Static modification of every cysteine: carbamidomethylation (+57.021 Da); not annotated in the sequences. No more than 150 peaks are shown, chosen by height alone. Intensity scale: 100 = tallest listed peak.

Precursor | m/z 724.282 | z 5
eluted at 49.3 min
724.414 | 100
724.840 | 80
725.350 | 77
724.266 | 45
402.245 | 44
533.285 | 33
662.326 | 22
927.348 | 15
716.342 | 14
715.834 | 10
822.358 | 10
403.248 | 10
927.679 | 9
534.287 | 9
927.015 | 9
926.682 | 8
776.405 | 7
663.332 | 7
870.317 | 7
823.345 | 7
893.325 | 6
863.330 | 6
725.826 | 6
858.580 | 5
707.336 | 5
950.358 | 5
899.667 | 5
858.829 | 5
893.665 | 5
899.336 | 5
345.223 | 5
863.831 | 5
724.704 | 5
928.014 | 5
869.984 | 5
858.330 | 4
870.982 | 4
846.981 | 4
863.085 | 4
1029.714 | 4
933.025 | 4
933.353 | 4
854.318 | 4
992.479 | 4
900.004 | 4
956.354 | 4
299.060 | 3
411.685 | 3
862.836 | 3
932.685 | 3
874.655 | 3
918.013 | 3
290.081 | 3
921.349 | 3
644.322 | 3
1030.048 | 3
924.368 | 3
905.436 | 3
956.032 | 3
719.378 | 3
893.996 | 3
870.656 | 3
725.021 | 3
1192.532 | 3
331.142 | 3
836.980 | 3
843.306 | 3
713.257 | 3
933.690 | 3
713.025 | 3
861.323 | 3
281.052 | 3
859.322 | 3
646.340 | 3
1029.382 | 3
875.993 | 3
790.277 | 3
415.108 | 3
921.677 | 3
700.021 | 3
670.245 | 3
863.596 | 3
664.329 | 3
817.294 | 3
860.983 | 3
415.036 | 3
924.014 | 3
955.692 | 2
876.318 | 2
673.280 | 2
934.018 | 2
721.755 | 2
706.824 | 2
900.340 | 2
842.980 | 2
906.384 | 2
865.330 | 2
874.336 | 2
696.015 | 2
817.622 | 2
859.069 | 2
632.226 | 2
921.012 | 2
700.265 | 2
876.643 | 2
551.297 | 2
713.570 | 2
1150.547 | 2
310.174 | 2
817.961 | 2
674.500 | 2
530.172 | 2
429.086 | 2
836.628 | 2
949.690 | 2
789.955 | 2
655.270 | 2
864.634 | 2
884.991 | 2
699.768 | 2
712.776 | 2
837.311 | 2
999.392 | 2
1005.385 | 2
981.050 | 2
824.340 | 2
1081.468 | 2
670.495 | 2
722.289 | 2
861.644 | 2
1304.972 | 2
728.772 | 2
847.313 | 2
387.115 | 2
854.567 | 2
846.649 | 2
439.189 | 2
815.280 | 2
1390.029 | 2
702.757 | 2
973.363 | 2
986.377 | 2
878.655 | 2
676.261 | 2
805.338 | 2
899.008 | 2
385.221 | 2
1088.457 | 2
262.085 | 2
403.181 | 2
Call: AVCCEDHIHCCPEGFHCHTETGTCEMGGLR 90%
Theoretical neutral mass: 3616.3927 Da; Share of listed intensity explained: 22%; Bonds covered: 10 of 29; Observed mass: 3616.374 Da
Fragment ions: b3 331.142, y3 345.223, y4-NH3 385.221, y4 402.245, y4 isotope 403.248, y7++ 411.685, y5 533.285, y5 isotope 534.287, y6-H2O 644.322, y6 662.326, y6 isotope 663.332, b11++ 721.755, y7-NH3 805.338, y7 822.358, b14-H2O++ 854.318, b22+++ 899.008, b22+++ isotope 899.336, b22+++ 2nd isotope 899.667, b22+++ 3rd isotope 900.004, y8-NH3 906.384, b23+++ 932.685, b23+++ isotope 933.025, b23+++ 2nd isotope 933.353, b23+++ 3rd isotope 933.690, b16++ 1005.385, y10 1081.468, y19++ 1088.457

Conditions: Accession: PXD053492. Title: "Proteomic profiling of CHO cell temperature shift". The sample under study is from Cricetulus griseus. Sample details: strain: CHO-K1 (monoclonal antibody producing); material: cells; medium: SFM-II; treatment: 37 °C (no shift). The digest was prepared with trypsin. Run on Orbitrap Eclipse, fragmented with HCD.